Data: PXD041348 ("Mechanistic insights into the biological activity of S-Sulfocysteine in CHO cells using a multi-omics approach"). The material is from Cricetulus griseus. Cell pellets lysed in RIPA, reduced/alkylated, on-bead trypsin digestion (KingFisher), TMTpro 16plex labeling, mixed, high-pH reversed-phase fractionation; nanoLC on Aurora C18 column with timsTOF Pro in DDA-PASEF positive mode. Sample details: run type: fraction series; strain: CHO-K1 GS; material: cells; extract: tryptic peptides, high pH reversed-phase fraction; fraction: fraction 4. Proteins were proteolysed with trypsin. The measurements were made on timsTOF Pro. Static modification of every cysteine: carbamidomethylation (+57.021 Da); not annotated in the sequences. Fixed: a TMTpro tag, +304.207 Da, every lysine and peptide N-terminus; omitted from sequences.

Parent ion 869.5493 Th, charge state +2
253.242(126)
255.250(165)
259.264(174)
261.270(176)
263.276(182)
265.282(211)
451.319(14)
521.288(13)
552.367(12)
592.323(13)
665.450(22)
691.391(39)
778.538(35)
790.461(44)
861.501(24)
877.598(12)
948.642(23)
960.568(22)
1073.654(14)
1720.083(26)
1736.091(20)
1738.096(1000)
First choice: SEAVVAVLLTK
ID confidence: high
Modifications: only the fixed ones
Calculated mass: 1737.0897 Da
Error: -3.3 ppm
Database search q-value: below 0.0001
Neutral mass: 1737.084 Da
Assigned peaks:
m/z 1738.10: precursor
m/z 790.46: b5
m/z 691.39: b4
m/z 778.54: y4
m/z 861.50: b6
m/z 948.64: y6
m/z 665.45: y3
m/z 960.57: b7
m/z 1073.65: b8
m/z 451.32: y1
m/z 592.32: b3
m/z 521.29: b2
m/z 552.37: y2
m/z 877.60: y5